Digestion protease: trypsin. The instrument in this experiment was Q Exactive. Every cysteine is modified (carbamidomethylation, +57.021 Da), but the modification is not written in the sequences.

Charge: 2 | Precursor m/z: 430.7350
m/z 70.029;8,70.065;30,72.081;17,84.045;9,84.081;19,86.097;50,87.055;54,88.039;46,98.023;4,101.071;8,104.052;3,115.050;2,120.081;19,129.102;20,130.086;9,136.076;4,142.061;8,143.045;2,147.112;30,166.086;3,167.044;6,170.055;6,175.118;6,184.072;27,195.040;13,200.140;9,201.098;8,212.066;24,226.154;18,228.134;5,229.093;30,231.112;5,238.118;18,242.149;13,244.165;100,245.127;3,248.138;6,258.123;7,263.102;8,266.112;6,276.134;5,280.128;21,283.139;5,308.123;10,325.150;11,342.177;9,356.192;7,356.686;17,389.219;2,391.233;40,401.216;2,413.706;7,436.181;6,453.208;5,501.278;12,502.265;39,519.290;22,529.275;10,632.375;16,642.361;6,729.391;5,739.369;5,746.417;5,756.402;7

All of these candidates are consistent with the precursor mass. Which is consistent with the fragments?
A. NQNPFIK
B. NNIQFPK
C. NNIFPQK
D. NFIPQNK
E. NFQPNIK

B. The b and y ion matches total 2 for A, 8 for B, 6 for C, 3 for D and 2 for E.

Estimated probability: 99%
Fragment matches: immonium P = 70.065; immonium Q-NH3 = 84.045; immonium K-NH3 = 84.081; immonium L/I = 86.097; a1 = 87.055; immonium Q = 101.071; immonium F = 120.081; y1-H2O = 129.102; y1-NH3 = 130.086; y1 = 147.112; internal NI-CO = 200.140; a2 = 201.098; b2-NH3 = 212.066; y2-H2O = 226.154; internal NI = 228.134; b2 = 229.093; internal IQ = 242.149; y2 = 244.165; internal FP = 245.127; internal QF-CO = 248.138; internal QF = 276.134; b3-NH3 = 325.150; b3 = 342.177; internal NIQ = 356.192; internal IQF = 389.219; y3 = 391.233; b4-NH3 = 453.208; y4-H2O = 501.278; y4-NH3 = 502.265; y4 = 519.290; y5 = 632.375; y6-NH3 = 729.391; y6 = 746.417